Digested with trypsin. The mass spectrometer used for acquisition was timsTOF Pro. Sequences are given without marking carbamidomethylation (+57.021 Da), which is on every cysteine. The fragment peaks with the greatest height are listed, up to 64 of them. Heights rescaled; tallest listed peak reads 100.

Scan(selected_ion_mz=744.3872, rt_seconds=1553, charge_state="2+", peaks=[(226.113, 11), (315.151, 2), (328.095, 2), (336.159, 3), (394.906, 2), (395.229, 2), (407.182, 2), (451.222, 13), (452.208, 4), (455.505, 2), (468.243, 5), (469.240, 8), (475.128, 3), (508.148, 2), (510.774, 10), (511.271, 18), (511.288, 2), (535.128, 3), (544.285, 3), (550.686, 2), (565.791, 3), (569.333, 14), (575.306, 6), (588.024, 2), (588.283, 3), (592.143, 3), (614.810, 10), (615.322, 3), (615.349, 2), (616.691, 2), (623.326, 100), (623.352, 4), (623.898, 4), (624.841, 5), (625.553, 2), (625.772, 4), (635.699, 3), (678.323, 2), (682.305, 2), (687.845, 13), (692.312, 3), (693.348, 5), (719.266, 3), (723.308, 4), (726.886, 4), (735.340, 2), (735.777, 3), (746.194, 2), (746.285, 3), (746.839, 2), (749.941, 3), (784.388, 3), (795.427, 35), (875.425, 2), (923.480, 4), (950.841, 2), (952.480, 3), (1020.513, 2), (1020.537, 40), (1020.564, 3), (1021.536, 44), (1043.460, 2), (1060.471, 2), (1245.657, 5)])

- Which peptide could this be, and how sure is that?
  * IEPQPQPEPTPVR, probability 0.99

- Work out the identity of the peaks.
  - y5, 569.33
- y7 +PE, 795.43
- y8 +Q, 923.48
- y9 +P, 1020.54
- y9²⁺, 510.77
- y11 +PQ, 1245.66
- y11²⁺, 623.33
- y12²⁺ +E, 687.85
- b4, 468.24
- b6 +PQ, 693.35
- y10-H2O²⁺, 565.79
- y11-NH3²⁺, 614.81
- b4-NH3, 451.22
- int. EPQP, 452.21
- y9 M+1, 1021.54

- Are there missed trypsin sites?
  Missed cleavages: none.

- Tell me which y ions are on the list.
  y5, y7, y8, y9, y11 and y12.

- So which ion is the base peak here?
  For m/z 623.326, the assignment is y11²⁺: the last 11 residues (PQPQPEPTPVR), charge 2+.

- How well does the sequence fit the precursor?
  Theoretical m/z 744.3963; mass error -12.2 ppm.